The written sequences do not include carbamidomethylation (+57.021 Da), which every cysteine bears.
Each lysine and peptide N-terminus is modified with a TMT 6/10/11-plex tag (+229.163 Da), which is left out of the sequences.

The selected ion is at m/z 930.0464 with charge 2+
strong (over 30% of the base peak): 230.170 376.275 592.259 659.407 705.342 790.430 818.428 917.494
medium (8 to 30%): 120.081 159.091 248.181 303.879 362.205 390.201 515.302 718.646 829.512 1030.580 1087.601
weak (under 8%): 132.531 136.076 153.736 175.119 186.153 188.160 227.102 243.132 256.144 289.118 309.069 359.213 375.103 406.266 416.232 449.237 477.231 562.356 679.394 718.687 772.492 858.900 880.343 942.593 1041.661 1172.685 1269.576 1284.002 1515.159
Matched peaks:
376.275 → y1
562.356 → y2
659.407 → y3
772.492 → y4
829.512 → y5
942.593 → y6
1041.661 → y7
390.201 → b1
477.231 → b2
592.259 → b3
705.342 → b4
818.428 → b5
917.494 → b6
1030.580 → b7
1087.601 → b8
362.205 → a1
449.237 → a2
790.430 → a5
159.091 → imm. W
230.170 → cleaved tag
Top hit: CSDLIVLGLPWK
Conf.: confident
Formula: C81[13C]8H145N17[15N]2O21S
Matched intensity: 79%
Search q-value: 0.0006
Precursor neutral mass: 1858.078 Da
Stretches of unproven order: none

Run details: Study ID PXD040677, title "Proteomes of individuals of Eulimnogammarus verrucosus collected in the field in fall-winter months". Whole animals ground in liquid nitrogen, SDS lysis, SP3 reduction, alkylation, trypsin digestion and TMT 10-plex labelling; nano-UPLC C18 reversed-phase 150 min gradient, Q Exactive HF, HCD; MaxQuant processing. Sample conditions: organism: Eulimnogammarus verrucosus; material: whole body; setting: lake littoral, field collected. For digestion, trypsin was used. These spectra were measured on Q Exactive HF. Where isotope peaks gave a fragment's charge, it was converted to its singly charged m/z.